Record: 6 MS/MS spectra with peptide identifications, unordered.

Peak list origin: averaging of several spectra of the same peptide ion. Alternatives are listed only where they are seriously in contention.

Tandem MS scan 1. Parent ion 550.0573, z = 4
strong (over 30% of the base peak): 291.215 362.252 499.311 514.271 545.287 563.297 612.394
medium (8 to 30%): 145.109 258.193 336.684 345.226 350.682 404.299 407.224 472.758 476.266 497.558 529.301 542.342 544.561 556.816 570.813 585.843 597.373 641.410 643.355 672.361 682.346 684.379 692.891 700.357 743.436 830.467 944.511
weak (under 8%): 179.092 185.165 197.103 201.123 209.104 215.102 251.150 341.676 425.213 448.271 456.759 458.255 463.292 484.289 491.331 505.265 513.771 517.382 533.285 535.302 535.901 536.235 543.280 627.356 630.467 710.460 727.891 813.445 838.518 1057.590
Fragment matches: 291.215: y1 +K(+144.10), 362.252: y2 +A, 499.311: y3 +H, 612.394: y4 +L, 743.436: y5 +M, 830.467: y6 +S, 944.511: y7 +N, 472.758: y7^2, 1057.590: y8 +I, 529.301: y8^2, 585.843: y9^2 +I, 643.355: y10^2 +D, 692.891: y11^2 +V, 258.193: b1 +(+144.10)-I, 345.226: b2 +S, 476.266: b3 +M, 563.297: b4 +S, 700.357: b5 +H, 350.682: b5^2, 813.445: b6 +L, 407.224: b6^2, 456.759: b7^2 +V, 514.271: b8^2 +D, 570.813: b9^2 +I, 627.356: b10^2 +I, 684.379: b11^2 +N, 727.891: b12^2 +S, 458.255: b3-18, 545.287: b4-18, 682.346: b5-18, 341.676: b5-18^2, 505.265: b8-18^2, 448.271: a3, 535.302: a4, 672.361: a5, 209.104: int(HA), 215.102: int(VD), 251.150: int(HL), 145.109: intact tag
Suggested sequence: (+144.10)-ISMSHLVDIINSMLHAK(+144.10)
Match probability: 99%

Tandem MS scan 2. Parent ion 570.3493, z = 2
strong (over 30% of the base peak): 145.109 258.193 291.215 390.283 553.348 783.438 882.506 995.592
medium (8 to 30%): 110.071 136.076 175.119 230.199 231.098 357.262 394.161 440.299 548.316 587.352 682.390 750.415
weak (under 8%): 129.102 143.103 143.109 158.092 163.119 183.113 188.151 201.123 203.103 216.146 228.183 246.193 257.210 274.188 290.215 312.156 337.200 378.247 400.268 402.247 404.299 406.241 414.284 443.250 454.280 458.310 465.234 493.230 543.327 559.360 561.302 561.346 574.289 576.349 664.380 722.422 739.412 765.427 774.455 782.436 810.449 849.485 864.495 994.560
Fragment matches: 291.215: y1 +K(+144.10), 390.283: y2 +V, 553.348: y3 +Y, 682.390: y4 +E, 783.438: y5 +T, 882.506: y6 +V, 258.193: b1 +(+144.10)-I, 357.262: b2 +V, 458.310: b3 +T, 587.352: b4 +E, 750.415: b5 +Y, 849.485: b6 +V, 274.188: y1-17, 664.380: y4-18, 765.427: y5-18, 864.495: y6-18, 440.299: b3-18, 230.199: a1, 559.360: a4, 722.422: a5, 561.346: prec-18^2, 183.113: int(VT-18), 201.123: int(VT), 203.103: int(TE-28), 231.098: int(TE), 394.161: int(TEY), 493.230: int(VTEY), 136.076: Y immonium, 145.109: intact tag
Suggested sequence: (+144.10)-IVTEYVK(+144.10)
Match probability: 99%

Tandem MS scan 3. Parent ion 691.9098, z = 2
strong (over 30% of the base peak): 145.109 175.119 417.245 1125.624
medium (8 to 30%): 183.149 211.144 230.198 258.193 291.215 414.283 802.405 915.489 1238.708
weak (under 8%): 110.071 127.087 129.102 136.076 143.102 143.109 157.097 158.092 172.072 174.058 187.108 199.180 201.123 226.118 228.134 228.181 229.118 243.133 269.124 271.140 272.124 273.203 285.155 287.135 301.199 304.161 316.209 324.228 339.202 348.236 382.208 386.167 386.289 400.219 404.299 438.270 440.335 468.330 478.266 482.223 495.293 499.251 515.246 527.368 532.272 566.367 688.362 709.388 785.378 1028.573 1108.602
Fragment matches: 175.119: y1 +R, 304.161: y2 +E, 417.245: y3 +L, 532.272: y4 +D, 688.362: y6 +GV, 802.405: y7 +N, 915.489: y8 +I, 1028.573: y9 +I, 1125.624: y10 +P, 258.193: b1 +(+144.10)-L, 468.330: b3 +PI, 158.092: y1-17, 287.135: y2-17, 400.219: y3-17, 515.246: y4-17, 785.378: y7-17, 1108.602: y10-17, 230.198: a1, 440.335: a3, 129.102: int(GV-28), 157.097: int(GV), 172.072: int(NG), 183.149: int(PI-28), 201.123: int(DL-28), 211.144: int(PI), 228.134: int(IN), 229.118: int(DL), 243.133: int(LE), 271.140: int(NGV), 272.124: int(GVD), 285.155: int(ING), 324.228: int(PII), 386.167: int(NGVD), 438.270: int(PIIN), 495.293: int(PIING), 145.109: intact tag
Suggested sequence: (+144.10)-LPIINGVDLER
Match probability: 99%

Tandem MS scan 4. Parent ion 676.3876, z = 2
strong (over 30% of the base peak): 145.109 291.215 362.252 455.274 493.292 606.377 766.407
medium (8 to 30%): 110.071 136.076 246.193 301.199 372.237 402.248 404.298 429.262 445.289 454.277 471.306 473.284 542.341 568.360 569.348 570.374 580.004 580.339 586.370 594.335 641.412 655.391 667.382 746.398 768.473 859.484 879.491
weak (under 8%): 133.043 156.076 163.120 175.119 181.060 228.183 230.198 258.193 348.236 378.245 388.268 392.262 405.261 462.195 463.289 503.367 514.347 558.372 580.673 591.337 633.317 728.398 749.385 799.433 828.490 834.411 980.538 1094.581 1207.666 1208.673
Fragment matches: 291.215: y1 +K(+144.10), 362.252: y2 +A, 493.292: y3 +M, 606.377: y4 +L, 766.407: y5 +C(+57.02), 879.491: y6 +L, 980.538: y7 +T, 1094.581: y8 +N, 258.193: b1 +(+144.10)-L, 372.237: b2 +N, 473.284: b3 +T, 586.370: b4 +L, 746.398: b5 +C(+57.02), 859.484: b6 +L, 749.385: y5-17, 455.274: b3-18, 568.360: b4-18, 230.198: a1, 445.289: a3, 558.372: a4, 667.382: prec-18^2, 133.043: C(cam) immonium, 145.109: intact tag
Suggested sequence: (+144.10)-LNTLC(+57.02)LMAK(+144.10)
Match probability: 99%

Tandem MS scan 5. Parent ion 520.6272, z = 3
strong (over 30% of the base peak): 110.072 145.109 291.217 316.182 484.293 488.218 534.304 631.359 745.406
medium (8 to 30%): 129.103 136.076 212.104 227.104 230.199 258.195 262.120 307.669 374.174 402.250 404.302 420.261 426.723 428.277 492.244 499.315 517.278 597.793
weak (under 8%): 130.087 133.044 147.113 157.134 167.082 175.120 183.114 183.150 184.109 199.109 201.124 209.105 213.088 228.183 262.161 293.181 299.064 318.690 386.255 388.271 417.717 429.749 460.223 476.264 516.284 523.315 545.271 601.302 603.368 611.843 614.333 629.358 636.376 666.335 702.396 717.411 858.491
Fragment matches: 291.217: y1 +K(+144.10), 420.261: y2 +E, 534.304: y3 +N, 316.182: y4^2 +P, 702.396: y5 +A, 258.195: b1 +(+144.10)-I, 484.293: b3 +PE, 631.359: b4 +F, 745.406: b5 +N, 858.491: b6 +L, 402.250: y2-18, 517.278: y3-17, 614.333: y4-17, 307.669: y4-17^2, 230.199: a1, 603.368: a4, 717.411: a5, 184.109: int(PN-28), 199.109: int(PE-28), 212.104: int(PN), 227.104: int(PE), 262.120: int(FN), 374.174: int(PEF), 488.218: int(PEFN), 601.302: int(PEFNL), 145.109: intact tag
Suggested sequence: (+144.10)-IPEFNLAPNEK(+144.10)
Match probability: 99%

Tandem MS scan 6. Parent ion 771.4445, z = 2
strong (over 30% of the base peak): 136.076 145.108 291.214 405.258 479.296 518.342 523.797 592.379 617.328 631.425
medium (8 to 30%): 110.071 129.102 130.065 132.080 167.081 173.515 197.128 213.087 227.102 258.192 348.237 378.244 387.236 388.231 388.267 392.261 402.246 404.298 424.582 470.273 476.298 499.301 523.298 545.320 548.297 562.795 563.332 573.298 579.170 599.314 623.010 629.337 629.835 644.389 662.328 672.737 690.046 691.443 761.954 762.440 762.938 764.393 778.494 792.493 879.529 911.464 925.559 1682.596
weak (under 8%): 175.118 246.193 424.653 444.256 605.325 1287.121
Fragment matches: 291.214: y1 +K(+144.10), 405.258: y2 +N, 518.342: y3 +L, 631.425: y4 +I, 778.494: y5 +F, 925.559: y6 +F, 258.192: b1 +(+144.10)-L, 387.236: b2 +E, 617.328: b4 +TE, 764.393: b5 +F, 911.464: b6 +F, 388.231: y2-17, 470.273: b3-18, 599.314: b4-18, 762.440: prec-18^2, 762.938: prec-17^2, 145.108: intact tag
Suggested sequence: (+144.10)-LETEFFILNK(+144.10)
Match probability: 99%

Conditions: Source organism: Plasmodium falciparum. How were the ions fragmented? By HCD.